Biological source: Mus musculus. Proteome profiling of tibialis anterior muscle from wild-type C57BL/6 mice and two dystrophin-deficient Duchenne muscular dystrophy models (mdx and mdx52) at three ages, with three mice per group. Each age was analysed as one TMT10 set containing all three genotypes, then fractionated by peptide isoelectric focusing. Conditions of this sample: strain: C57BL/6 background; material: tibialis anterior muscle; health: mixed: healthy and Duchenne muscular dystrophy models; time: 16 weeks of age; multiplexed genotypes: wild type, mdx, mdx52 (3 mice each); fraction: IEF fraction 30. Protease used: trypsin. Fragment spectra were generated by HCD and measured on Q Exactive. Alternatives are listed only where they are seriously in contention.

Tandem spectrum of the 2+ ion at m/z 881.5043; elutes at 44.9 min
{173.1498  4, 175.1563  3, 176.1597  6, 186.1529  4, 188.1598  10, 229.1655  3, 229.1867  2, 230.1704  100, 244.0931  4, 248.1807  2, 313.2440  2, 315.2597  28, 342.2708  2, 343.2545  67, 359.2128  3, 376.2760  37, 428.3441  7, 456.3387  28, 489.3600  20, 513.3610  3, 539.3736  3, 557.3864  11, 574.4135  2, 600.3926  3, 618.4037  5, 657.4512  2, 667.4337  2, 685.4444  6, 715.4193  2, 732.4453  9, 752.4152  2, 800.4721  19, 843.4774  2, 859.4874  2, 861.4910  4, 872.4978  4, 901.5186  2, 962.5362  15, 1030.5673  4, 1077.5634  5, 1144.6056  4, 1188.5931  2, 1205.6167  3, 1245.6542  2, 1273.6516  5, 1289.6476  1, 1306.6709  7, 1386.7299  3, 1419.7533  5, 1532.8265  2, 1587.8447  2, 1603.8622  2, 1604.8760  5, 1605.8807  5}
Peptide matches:
- (+229.16)-LITQDTENELK(+229.16) | 0.99
PTMs: a TMT 6/10/11-plex tag on the N-terminus and a TMT 6/10/11-plex tag on K11
Formula: C71[13C]8H134N16[15N]2O26
Monoisotopic mass: 1760.9926 Da
Error: +0.8 ppm
Intensity explained: 86%
Bonds covered: 10 of 10
Peak annotations: 230.1704 intact tag | 244.0931 internal QD | 315.2597 a1 | 343.2545 b1 | 376.2760 y1 | 428.3441 a2 | 456.3387 b2 | 489.3600 y2 | 539.3736 b3-H2O | 557.3864 b3 | 600.3926 y3-H2O | 618.4037 y3 | 657.4512 a4 | 667.4337 b4-H2O | 685.4444 b4 | 715.4193 y4-NH3 | 732.4453 y4 | 800.4721 b5 | 843.4774 y5-H2O | 861.4910 y5 | 872.4978 precursor-H2O(2+) | 901.5186 b6 | 962.5362 y6 | 1030.5673 b7 | 1077.5634 y7 | 1144.6056 b8 | 1188.5931 y8-NH3 | 1205.6167 y8 | 1245.6542 a9 | 1273.6516 b9 | 1289.6476 y9-NH3 | 1306.6709 y9 | 1386.7299 b10 | 1419.7533 y10